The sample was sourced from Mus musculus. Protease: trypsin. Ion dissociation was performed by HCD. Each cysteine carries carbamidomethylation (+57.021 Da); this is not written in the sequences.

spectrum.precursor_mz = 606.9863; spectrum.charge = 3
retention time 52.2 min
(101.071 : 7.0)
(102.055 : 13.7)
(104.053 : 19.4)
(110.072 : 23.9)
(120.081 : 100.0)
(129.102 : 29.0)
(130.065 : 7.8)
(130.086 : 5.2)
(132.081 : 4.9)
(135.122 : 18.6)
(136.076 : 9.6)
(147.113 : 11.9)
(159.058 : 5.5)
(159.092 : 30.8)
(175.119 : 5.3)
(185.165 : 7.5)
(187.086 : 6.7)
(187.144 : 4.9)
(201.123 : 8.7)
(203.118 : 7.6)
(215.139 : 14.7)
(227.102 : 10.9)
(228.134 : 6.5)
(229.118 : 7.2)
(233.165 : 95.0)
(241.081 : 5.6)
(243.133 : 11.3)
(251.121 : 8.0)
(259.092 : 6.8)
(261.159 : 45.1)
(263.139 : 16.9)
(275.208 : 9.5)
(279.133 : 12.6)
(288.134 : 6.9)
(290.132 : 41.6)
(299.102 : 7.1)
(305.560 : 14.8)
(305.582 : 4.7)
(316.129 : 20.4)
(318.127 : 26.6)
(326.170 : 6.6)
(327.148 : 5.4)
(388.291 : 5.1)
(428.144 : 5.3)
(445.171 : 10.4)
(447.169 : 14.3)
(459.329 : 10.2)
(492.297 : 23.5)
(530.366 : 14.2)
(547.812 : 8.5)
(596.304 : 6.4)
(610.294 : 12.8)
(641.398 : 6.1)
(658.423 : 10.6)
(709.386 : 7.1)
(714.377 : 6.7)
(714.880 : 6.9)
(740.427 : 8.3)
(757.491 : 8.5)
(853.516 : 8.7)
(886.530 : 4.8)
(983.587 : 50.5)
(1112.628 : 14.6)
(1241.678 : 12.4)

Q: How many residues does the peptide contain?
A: It has 15 residues.

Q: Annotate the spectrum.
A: y1 at 147.113; y2 at 275.208; y3 at 388.291; y4 at 459.329; y5 at 530.366; y6 at 658.423; y7 at 757.491; y8 at 886.530; y9 at 983.587; y9++ at 492.297; y10 at 1112.628; y11 at 1241.678; y12++ at 714.377; b2 at 261.159; y1-H2O at 129.102; y1-NH3 at 130.086; y6-NH3 at 641.398; y10-H2O++ at 547.812; a2 at 233.165; internal EV-CO at 201.123; internal EP at 227.102; internal VQ at 228.134; internal EV at 229.118; internal EE-H2O at 241.081; internal EE at 259.092; internal WE-CO at 288.134; internal MW-CO at 290.132; internal WE at 316.129; internal MW at 318.127; internal PEV at 326.170; internal WEE at 445.171; internal MWE at 447.169; internal PEVQAA at 596.304; immonium Q at 101.071; immonium E at 102.055; immonium M at 104.053; immonium F at 120.081; immonium W at 159.092; y12++ iso1 at 714.880

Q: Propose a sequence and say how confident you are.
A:
- LFMWEEPEVQAALKK, 0.99

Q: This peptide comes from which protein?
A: C->U-editing enzyme APOBEC-2 (Apobec2, Q9WV35), residues 154 to 168.